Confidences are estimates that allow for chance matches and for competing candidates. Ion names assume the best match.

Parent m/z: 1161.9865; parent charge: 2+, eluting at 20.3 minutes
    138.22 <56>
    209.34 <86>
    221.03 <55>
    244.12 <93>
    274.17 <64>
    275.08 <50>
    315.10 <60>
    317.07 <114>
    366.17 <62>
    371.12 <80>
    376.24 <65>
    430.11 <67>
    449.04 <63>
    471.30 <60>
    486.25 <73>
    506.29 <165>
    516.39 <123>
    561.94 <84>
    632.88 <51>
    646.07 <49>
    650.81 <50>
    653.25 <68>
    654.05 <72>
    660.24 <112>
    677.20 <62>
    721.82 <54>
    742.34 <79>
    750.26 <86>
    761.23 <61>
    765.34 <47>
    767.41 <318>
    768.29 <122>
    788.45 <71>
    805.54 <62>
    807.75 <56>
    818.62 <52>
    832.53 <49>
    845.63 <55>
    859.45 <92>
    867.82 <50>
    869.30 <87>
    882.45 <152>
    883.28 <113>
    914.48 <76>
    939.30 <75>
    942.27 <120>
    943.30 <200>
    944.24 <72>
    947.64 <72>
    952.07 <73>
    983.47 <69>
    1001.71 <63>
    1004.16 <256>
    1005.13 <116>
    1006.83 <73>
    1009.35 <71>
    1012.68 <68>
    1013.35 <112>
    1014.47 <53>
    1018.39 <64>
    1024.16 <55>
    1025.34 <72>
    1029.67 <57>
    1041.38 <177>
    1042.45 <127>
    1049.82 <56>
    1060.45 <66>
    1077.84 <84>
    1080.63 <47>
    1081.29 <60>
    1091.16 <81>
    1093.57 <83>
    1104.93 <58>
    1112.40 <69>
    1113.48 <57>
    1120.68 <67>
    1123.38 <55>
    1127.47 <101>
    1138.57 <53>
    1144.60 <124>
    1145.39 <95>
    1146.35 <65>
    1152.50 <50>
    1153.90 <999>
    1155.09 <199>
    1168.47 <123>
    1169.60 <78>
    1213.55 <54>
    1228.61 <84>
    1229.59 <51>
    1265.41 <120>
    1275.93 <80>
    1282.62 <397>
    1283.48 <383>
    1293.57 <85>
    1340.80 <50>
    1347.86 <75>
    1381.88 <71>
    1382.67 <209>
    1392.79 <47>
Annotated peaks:
317.07 → b4
430.11 → b5
449.04 → y3
506.29 → y4
653.25 → y5
677.20 → b7
750.26 → y6-NH3
767.41 → y6
768.29 → y6 isotope
882.45 → y7
914.48 → a9
942.27 → b9
983.47 → y8
1004.16 → y17++
1041.38 → b10
1042.45 → b10 isotope
1093.57 → y9-H2O
1127.47 → a11
1138.57 → b11-NH3
1153.90 → precursor-NH3++
1168.47 → y10
1169.60 → y10 isotope
1265.41 → y11-NH3
1282.62 → y11
1283.48 → y11 isotope
Likeliest peptide: GGSDLC[Carbamidomethyl]SQHVNGQTDNFGNC[Carbamidomethyl]R, 0.99
Elemental formula: C90H139N33O36S2; Theoretical neutral mass: 2321.9502 Da; Matched intensity: 44%; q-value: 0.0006; Neutral mass: 2321.958 Da; Residues whose order the peaks leave open: G1-D4, C6-S7, Q8-H9, G12-Q13, N19-R21

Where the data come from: Sample: Sus scrofa domesticus. Experimental condition: strain: Duroc; material: seminal plasma extracellular vesicles; method: nano-LC C18, Orbitrap Fusion Lumos, positive mode, data-dependent acquisition. Enzymatic digestion was performed using trypsin. The fragments were produced by HCD. The fragment scans are low resolution (about ±0.5 m/z).